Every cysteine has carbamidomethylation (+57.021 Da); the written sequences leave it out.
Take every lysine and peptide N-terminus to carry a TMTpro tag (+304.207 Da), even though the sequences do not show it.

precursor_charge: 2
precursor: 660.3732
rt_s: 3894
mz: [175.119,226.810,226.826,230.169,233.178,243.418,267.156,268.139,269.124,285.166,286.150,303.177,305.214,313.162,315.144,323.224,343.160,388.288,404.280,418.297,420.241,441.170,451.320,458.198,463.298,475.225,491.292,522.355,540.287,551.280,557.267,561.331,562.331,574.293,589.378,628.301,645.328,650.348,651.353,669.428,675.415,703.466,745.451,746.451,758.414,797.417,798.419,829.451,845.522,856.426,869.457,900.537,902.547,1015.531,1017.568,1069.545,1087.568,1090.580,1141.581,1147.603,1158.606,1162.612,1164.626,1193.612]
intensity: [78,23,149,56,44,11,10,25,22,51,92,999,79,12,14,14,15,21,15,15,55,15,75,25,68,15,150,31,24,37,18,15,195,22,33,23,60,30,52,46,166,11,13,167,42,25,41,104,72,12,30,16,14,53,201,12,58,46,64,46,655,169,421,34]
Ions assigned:
mz,ion
175.119,y(1)+
303.177,y(2)+
475.225,y(4)+
574.293,y(5)+
645.328,y(6)+
758.414,y(7)+
829.451,y(8)+
491.292,b(1)+
562.331,b(2)+
675.415,b(3)+
746.451,b(4)+
845.522,b(5)+
902.547,b(6)+
1017.568,b(7)+
285.166,y(2)-H2O+
286.150,y(2)-NH3+
458.198,y(4)-NH3+
557.267,y(5)-NH3+
628.301,y(6)-NH3+
463.298,a(1)+
343.160,int AVGD
305.214,whole tag
Best candidate: WAIAVGDQR, 99%
Modified residues: only the fixed ones
Chemical formula: C53[13C]7H95N15[15N]2O16
Calculated mass: 1318.7318 Da
Mass error: +0.0 ppm
Explained intensity: 51%
Cleavages seen: 8 of 8
Neutral mass: 1318.732 Da
Order not fixed by the main ion series: none

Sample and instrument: The protease used was trypsin. MS instrument: Orbitrap Fusion Lumos.